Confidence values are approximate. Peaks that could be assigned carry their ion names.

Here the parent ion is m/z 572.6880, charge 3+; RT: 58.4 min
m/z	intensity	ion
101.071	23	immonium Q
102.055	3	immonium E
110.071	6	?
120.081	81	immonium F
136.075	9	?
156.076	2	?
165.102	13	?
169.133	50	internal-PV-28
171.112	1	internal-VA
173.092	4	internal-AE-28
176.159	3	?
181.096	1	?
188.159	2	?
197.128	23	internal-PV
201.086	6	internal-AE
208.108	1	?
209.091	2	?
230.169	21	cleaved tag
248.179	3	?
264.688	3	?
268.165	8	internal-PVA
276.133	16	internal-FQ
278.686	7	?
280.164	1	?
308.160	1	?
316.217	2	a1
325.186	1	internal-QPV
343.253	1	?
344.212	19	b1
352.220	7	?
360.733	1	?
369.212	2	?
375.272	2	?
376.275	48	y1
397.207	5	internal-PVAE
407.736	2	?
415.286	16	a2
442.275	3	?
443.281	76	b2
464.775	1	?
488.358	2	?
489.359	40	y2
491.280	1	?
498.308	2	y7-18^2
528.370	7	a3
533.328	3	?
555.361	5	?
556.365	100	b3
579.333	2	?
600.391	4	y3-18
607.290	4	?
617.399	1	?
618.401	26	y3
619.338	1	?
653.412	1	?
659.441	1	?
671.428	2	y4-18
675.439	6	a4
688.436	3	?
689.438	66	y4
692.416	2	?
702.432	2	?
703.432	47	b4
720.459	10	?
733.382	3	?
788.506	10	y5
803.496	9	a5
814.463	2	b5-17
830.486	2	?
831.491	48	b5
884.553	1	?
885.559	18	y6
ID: [TMT6plex]-NVIFQPVAELK[TMT6plex] [high, 99%]
Molecular formula: C75[13C]8H136N16[15N]2O20
Error: +2.0 ppm
Share of listed intensity explained: 87%
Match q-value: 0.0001
Observed mass: 1715.042 Da

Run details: Sample species: Homo sapiens. The sample: strain: A549; material: cells; time: 3 days after transfection; medium: DMEM with 10% fetal calf serum; mixed conditions: siControl and siKMT9alpha knock-down, 4 replicates each. The proteins were cleaved with trypsin. Fragmentation by HCD; spectra measured on Q Exactive.